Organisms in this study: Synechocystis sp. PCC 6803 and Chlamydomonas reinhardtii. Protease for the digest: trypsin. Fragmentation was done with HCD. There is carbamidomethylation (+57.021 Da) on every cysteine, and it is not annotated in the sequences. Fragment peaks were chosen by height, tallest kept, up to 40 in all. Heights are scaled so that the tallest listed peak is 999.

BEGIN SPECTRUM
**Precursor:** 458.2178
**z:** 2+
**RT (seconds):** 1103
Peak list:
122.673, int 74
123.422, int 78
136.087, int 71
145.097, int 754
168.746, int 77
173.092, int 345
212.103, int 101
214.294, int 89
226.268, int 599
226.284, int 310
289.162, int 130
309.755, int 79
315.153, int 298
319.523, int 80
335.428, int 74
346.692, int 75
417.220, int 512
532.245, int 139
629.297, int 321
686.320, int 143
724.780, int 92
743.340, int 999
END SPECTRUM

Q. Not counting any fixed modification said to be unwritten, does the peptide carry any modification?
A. No, none.

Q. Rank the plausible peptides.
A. TAGGPDGAGGR
Posterior probability: 0.99
Other possibilities: none

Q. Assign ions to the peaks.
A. a2+ (145.097) | b2+ (173.092) | b3-H2O+ (212.103) | y3+ (289.162) | y7++ (315.153) | y5+ (417.220) | y6+ (532.245) | y7+ (629.297) | y8+ (686.320) | y9+ (743.340)